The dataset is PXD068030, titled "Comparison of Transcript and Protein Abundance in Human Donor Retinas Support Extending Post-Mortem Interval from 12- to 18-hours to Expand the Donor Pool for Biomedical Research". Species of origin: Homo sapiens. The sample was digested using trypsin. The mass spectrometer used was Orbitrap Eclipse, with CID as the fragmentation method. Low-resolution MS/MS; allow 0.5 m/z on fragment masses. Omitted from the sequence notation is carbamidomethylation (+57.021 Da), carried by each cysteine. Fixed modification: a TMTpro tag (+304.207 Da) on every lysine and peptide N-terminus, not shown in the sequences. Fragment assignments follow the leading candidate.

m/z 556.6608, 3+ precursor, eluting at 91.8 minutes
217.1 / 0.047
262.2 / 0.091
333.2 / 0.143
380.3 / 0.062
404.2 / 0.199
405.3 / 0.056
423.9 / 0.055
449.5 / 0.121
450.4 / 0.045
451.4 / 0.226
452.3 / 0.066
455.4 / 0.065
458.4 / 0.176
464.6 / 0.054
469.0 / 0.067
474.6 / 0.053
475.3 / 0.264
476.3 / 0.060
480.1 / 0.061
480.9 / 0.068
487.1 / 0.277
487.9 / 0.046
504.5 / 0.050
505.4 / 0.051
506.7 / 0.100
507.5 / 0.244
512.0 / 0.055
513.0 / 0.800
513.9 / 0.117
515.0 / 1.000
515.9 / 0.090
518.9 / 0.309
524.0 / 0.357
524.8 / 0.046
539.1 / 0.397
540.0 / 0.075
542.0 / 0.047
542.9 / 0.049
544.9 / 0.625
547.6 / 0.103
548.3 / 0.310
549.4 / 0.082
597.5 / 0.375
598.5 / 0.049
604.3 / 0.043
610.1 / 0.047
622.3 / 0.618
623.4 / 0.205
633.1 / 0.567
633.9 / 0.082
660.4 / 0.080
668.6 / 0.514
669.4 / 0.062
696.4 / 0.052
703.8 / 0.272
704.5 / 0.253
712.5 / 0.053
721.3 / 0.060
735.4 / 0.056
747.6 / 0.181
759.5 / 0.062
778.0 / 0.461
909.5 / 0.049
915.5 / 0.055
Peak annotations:
y2: 262.2
y3: 333.2
y4: 404.2
y5: 475.3
y6: 622.3
y7: 735.4
y9: 909.5
y9²⁺: 455.4
b2: 547.6
b3: 660.4
b4: 759.5
b7²⁺: 524.0
b8²⁺: 597.5
b9²⁺: 633.1
b10²⁺: 668.6
b11²⁺: 703.8
b12²⁺: 747.6
b7-H2O²⁺: 515.0
b6-H2O²⁺ or y5-NH3: 458.4
y4 13C: 405.3
y5 13C: 476.3
y6 13C: 623.4
Possible sequences: {"ELLVSSIFAAASR": "99%"}
Modifications: only the fixed ones; Formula: C69[13C]7H127N17[15N]2O22; Theoretical neutral mass: 1666.9579 Da; Intensity explained: 48%; Cleavages seen: 10 of 12; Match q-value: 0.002; From protein: Rho GTPase-activating protein 21 (ARHGAP21, Q5T5U3); Position in protein: 1407-1419; Taxon: Homo sapiens